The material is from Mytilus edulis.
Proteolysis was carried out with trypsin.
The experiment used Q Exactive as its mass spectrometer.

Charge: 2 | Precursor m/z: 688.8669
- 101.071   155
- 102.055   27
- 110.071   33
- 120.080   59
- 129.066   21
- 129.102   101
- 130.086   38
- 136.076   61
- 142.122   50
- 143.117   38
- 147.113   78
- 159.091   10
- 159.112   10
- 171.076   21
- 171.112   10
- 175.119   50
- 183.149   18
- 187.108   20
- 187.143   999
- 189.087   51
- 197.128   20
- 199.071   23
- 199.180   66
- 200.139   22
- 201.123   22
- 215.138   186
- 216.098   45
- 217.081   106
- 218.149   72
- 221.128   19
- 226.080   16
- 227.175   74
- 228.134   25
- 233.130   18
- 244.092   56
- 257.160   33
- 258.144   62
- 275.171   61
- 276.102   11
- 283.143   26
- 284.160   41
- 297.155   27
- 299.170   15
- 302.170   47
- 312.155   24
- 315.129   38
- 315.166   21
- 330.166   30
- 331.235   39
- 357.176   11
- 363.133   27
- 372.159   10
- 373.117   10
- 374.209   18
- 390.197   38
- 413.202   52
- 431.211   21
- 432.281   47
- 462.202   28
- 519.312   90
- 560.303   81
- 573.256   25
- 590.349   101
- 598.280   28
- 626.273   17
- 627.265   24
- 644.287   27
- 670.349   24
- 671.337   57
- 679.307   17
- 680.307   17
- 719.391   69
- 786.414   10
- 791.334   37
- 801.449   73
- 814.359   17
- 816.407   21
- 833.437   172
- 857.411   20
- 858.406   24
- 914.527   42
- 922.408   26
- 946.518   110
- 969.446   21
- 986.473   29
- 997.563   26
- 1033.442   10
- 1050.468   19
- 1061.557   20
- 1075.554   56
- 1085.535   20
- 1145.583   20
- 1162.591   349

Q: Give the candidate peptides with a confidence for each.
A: TISELNEASTIAK - 0.99

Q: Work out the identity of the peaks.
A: Imm-E at 102.06; y1-H2O at 129.10; y1-NH3 at 130.09; y1 at 147.11; internal-ST-H2O at 171.08; a2 at 187.14; internal-ST at 189.09; b2-H2O at 197.13; internal-SE-H2O at 199.07; y2-H2O at 200.14; y2-NH3 at 201.12; b2 at 215.14; internal-NE-CO at 216.10; internal-SE at 217.08; y2 at 218.15; internal-NE-H2O at 226.08; internal-LN at 228.13; internal-NE at 244.09; b3-H2O at 284.16; b3 at 302.17; internal-ISE-H2O at 312.16; internal-NEA at 315.13; internal-ISE at 330.17; y3 at 331.24; internal-ELN at 357.18; b4-H2O at 413.20; b4 at 431.21; y4 at 432.28; y5 at 519.31; y6 at 590.35; y7 at 719.39; y8-NH3 at 816.41; y8 at 833.44; y9 at 946.52; y10 at 1075.55; y11 at 1162.59

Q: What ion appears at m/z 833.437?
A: Peak m/z 833.437 -> y8: the last 8 residues (NEASTIAK), charge 1+.

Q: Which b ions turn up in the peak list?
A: b2, b3 and b4.